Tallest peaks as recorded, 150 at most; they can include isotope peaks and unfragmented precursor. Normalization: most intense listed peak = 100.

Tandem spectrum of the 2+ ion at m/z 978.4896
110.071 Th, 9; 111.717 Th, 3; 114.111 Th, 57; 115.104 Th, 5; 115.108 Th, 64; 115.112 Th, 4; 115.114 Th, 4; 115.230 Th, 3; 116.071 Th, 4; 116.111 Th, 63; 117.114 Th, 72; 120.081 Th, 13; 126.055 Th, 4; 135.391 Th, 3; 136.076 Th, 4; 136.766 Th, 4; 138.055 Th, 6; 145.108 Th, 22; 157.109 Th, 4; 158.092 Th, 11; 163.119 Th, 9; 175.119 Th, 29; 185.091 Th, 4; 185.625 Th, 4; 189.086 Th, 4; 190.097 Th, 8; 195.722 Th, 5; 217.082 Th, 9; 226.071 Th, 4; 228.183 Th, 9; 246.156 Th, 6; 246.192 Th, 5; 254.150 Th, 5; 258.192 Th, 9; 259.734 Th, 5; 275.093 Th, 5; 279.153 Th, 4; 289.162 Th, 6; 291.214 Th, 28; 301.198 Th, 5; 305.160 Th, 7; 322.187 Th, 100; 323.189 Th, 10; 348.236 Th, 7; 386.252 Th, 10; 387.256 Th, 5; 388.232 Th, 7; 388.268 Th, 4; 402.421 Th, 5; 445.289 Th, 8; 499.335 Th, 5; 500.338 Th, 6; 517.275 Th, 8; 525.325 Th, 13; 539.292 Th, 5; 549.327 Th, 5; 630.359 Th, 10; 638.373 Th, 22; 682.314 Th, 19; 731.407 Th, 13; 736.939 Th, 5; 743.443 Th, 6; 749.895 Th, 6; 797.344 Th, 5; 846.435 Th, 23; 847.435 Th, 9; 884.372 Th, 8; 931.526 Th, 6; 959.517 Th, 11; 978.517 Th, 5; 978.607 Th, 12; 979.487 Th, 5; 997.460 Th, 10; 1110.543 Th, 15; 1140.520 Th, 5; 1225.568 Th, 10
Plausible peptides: {"TDLEK[+144.1021]DIISDTSGDFR": 0.99}
Mods: an iTRAQ 4-plex tag on K5
Chemical formula: C80[13C]3H134N21[15N]O32
Monoisotopic mass: 1954.9606 Da
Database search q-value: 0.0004
Protein: Annexin A2 (Anxa2, P07356)
Residues: 153-168
Protein's organism: Mus musculus
Measured neutral mass: 1954.965 Da
Order not fixed by the main ion series: T1-D2, L3-K5, T11-D14
What each peak is: 114.111 tag reporter, 115.104 tag reporter, 115.108 tag reporter, 115.112 tag reporter, 115.114 tag reporter, 116.111 tag reporter, 117.114 tag reporter, 120.081 imm. F, 145.108 whole tag, 157.109 y_1-H2O, 158.092 y_1-NH3, 175.119 y_1, 189.086 a_2, 217.082 b_2, 305.160 y_2-NH3, 322.187 y_2, 323.189 y_2 M+1, 388.232 int. K[+144.1021]D, 517.275 int. EK[+144.1021]D, 630.359 int. DLEK[+144.1021], 682.314 y_6, 731.407 b_5, 797.344 y_7, 846.435 b_6, 847.435 b_6 M+1, 884.372 y_8, 931.526 a_7, 959.517 b_7, 997.460 y_9, 1110.543 y_10, 1225.568 y_11

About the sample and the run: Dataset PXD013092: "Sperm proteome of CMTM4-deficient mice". Source species: Mus musculus. Experimental condition: material: sperm; itraq mix: Cmtm4 knockout and wild type. Protease: trypsin. The instrument used was Q Exactive.